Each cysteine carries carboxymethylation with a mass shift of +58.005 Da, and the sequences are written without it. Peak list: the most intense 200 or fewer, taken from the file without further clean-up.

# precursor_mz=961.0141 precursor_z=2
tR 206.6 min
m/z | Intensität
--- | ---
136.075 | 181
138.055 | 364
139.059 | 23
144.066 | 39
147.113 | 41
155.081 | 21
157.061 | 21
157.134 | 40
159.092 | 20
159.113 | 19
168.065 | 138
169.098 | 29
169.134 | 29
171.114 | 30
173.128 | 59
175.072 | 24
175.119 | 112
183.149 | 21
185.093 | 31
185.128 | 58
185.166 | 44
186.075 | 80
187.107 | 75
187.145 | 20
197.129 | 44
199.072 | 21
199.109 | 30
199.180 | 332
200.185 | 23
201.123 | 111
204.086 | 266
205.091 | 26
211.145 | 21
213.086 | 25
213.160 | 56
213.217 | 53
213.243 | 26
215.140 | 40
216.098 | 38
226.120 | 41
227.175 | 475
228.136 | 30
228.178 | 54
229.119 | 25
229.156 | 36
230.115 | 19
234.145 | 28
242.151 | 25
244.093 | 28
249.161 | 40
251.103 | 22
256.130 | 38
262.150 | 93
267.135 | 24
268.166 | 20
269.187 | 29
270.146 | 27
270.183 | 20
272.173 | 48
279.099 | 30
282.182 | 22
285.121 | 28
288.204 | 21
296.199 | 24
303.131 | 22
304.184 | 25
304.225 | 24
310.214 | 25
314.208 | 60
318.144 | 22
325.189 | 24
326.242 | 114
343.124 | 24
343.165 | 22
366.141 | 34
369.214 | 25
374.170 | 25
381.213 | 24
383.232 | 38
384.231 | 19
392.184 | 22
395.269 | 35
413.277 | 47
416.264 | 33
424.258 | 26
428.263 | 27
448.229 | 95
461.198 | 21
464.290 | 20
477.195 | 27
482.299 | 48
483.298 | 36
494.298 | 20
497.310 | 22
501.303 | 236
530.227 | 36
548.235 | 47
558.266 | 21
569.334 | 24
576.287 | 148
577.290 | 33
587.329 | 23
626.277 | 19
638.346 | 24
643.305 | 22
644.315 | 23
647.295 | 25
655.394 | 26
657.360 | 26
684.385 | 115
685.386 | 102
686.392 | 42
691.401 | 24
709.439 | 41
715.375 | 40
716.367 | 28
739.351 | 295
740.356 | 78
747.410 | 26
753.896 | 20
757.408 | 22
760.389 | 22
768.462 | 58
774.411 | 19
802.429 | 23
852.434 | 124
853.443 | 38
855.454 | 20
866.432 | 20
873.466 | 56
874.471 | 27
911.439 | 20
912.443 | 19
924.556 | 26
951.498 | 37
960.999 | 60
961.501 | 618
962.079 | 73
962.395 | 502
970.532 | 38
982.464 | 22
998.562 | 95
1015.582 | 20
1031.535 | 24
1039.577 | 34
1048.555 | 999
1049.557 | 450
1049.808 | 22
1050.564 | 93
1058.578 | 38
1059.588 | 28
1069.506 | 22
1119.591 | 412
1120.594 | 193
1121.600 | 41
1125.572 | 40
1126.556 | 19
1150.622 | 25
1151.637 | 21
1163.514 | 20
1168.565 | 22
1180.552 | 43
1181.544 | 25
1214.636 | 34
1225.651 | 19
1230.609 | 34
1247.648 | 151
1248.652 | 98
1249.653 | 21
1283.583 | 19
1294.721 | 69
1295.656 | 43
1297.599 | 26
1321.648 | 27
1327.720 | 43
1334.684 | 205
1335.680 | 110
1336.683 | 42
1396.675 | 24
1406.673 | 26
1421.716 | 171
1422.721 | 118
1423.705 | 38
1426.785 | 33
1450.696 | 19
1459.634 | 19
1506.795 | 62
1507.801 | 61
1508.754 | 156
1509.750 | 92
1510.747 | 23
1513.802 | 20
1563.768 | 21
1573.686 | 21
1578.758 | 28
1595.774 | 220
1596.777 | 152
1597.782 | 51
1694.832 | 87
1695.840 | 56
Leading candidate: LIVSSSSQAPVIYQWSR [99%]
Mods: none
Formula: C87H137N23O26
Monoisotopic mass: 1920.0105 Da
Precursor error: +1.6 ppm
Explained intensity: 53%
Backbone bonds with an ion: 15 of 16
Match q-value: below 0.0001
Measured neutral mass: 1920.014 Da
Assignments: {"175.119": "y1", "262.150": "y2", "448.229": "y3", "576.287": "y4", "739.351": "y5", "852.434": "y6", "951.498": "y7", "1048.555": "y8", "1119.591": "y9", "1247.648": "y10", "1334.684": "y11", "1421.716": "y12", "1508.754": "y13", "1595.774": "y14", "1694.832": "y15", "227.175": "b2", "326.242": "b3", "413.277": "b4", "802.429": "b8", "873.466": "b9", "1031.535": "y8-17", "1578.758": "y14-17", "395.269": "b4-18", "482.299": "b5-18", "569.334": "b6-18", "855.454": "b9-18", "1327.720": "b13-18", "199.180": "a2", "157.061": "internal SS-18", "159.113": "internal VS-28", "169.098": "internal AP", "169.134": "internal PV-28", "175.072": "internal SS", "185.166": "internal IV-28", "187.107": "internal VS", "197.129": "internal PV", "213.160": "internal IV", "216.098": "internal SQ", "268.166": "internal APV", "285.121": "internal SSQ-18", "303.131": "internal SSQ", "310.214": "internal PVI", "136.075": "immonium Y", "159.092": "immonium W", "200.185": "a2+i", "228.178": "b2+i", "577.290": "y4+i", "740.356": "y5+i", "853.443": "y6+i", "874.471": "b9+i", "1049.557": "y8+i", "1050.564": "y8+2i", "1120.594": "y9+i", "1121.600": "y9+2i", "1248.652": "y10+i", "1249.653": "y10+2i", "1335.680": "y11+i", "1336.683": "y11+2i", "1422.721": "y12+i", "1509.750": "y13+i", "1510.747": "y13+2i", "1596.777": "y14+i", "1597.782": "y14+2i", "1695.840": "y15+i"}

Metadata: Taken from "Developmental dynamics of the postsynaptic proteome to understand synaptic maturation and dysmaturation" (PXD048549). Organisms in this study: Callithrix jacchus and Mus musculus. The sample: health: normal; time: adult; extract: postsynaptic density fraction. The digestion used trypsin. Setup: Q Exactive HF-X, HCD.